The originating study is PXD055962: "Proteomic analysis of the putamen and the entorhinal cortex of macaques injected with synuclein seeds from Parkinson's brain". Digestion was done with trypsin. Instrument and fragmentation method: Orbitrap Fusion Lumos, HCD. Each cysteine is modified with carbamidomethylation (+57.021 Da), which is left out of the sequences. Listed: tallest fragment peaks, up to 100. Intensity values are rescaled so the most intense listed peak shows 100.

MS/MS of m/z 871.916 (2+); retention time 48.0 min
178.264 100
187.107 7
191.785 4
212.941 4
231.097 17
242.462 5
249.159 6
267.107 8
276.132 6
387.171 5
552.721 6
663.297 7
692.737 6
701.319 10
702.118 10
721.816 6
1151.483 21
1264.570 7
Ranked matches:
* IIDHIMEDLDTNADK - fairly confident
PTMs: none; Formula: C73H119N19O28S; Theoretical neutral mass: 1741.8193 Da; Bonds covered: 4 of 14; Protein match: Protein S100 (S100A9, A0A8I5MWC1); Position in protein: 58-72; Residues whose order the peaks leave open: I1-D3, M6-L9, D10-K15
Fragment assignments: {"y6": 663.297, "y10": 1151.483, "y11": 1264.570, "y12^2+": 701.319}